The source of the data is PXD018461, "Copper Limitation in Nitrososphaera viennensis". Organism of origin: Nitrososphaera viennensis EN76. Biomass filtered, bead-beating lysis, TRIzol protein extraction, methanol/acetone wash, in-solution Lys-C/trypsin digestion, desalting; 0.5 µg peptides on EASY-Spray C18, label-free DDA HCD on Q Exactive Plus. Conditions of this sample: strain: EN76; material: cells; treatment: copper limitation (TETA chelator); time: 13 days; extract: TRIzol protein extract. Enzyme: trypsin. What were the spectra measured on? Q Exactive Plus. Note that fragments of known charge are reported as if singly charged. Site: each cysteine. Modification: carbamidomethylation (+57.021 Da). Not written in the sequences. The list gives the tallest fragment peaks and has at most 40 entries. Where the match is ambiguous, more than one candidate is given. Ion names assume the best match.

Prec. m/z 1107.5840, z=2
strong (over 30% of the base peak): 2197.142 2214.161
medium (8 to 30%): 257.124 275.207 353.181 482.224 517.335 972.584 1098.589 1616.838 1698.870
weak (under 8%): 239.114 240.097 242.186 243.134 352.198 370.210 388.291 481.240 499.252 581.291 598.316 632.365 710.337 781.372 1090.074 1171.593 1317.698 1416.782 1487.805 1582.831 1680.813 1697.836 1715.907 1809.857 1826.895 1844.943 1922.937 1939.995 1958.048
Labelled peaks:
275.207 → y2+ +KK
388.291 → y3+ +L
517.335 → y4+ +E
632.365 → y5+ +D
972.584 → y8+ +RAL
1317.698 → y11+ +ETD
1416.782 → y12+ +V
1487.805 → y13+ +A
1616.838 → y14+ +E
1715.907 → y15+ +V
1844.943 → y16+ +E
1958.048 → y17+ +L
257.124 → b2+ +QQ
370.210 → b3+ +L
499.252 → b4+ +E
598.316 → b5+ +V
1582.831 → b14+
1697.836 → b15+ +D
1826.895 → b16+ +E
1698.870 → y15-NH3+
239.114 → b2-H2O+
240.097 → b2-NH3+
352.198 → b3-H2O+
353.181 → b3-NH3+
481.240 → b4-H2O+
482.224 → b4-NH3+
581.291 → b5-NH3+
710.337 → b6-NH3+
781.372 → b7-NH3+
1680.813 → b15-NH3+
1809.857 → b16-NH3+
1922.937 → b17-NH3+
1098.589 → precursor-H2O++
2214.161 → precursor+
242.186 → internal LK
243.134 → internal LE
Possible sequences: {"QQLEVEAVETDRALDELKK": 0.99}
Molecular formula: C94H160N26O35; Calculated monoisotopic mass: 2213.1539 Da; Mass error: -0.2 ppm; Order taken from the database: E9-D11, R12-L14